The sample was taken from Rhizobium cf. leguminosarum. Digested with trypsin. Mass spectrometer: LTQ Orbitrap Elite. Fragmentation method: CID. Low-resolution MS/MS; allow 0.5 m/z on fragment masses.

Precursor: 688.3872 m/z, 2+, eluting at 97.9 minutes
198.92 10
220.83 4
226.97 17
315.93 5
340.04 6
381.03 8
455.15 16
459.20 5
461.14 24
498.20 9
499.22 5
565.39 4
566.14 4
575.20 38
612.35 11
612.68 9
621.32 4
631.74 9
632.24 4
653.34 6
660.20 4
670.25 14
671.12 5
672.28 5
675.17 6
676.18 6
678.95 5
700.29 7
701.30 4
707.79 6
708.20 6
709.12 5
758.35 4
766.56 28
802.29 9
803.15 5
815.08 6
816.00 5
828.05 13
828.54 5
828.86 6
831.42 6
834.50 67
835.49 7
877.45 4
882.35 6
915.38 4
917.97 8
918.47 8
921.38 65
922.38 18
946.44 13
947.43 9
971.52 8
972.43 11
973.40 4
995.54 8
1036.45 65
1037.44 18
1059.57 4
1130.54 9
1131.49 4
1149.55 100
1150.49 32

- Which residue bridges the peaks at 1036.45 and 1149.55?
  The observed gap, 113.10, agrees with the residue mass of leucine or isoleucine (L/I), 113.08.

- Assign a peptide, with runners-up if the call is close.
  IIIDPMQALSFK (prob. 99%)

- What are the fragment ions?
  [(226.97, "b2"), (340.04, "b3"), (381.03, "y3"), (455.15, "b4"), (461.14, "y8++"), (565.39, "y5"), (575.20, "y10++"), (631.74, "y11++"), (882.35, "b8"), (921.38, "y8"), (922.38, "y8 13C"), (995.54, "b9"), (1036.45, "y9"), (1037.44, "y9 13C"), (1149.55, "y10"), (1150.49, "y10 13C")]

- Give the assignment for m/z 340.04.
  For m/z 340.04, the assignment is b3: the first 3 residues (III), charge 1+.

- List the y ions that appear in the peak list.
  y3, y5, y8, y9, y10 and y11.